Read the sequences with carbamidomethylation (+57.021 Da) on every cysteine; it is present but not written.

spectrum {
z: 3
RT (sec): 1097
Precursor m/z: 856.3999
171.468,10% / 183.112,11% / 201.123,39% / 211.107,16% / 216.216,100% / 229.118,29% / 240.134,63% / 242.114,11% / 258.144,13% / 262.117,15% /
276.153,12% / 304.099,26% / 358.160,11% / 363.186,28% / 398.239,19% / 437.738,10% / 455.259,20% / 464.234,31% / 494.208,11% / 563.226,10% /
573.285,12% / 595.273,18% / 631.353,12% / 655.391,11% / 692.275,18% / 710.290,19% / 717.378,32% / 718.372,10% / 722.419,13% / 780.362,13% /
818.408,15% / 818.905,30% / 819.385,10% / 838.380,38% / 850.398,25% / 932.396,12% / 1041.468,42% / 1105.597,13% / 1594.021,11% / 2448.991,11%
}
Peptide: EVEKSDEDSDGDRPQASPGLGPGPK (strong)
Calculated mass: 2566.1783 Da
Precursor mass error: -0.2 ppm
Explained intensity: 42%
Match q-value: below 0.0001
Measured neutral mass: 2566.178 Da
Peak assignments: a2 = 201.123 | b2-H2O = 211.107 | b2 = 229.118 | int(SPG) = 242.114 | b3 = 358.160 | y4 = 398.239 | y5 = 455.259 | b5 = 573.285 | y13²⁺ = 631.353 | y15²⁺ = 717.378 | y8 = 722.419 | y23³⁺ = 780.362 | y17²⁺ = 818.408 | y17²⁺ iso1 = 818.905 | parent-H2O³⁺ = 850.398 | y21²⁺ = 1041.468 | y12 = 1105.597

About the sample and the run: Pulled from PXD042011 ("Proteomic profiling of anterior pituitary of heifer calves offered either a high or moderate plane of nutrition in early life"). Sampled organism(s): Bos taurus. Sample details: material: anterior pituitary; time: 21 weeks of age. The peptides result from digestion with trypsin. The instrument in this experiment was Q Exactive HF; ions were fragmented by HCD.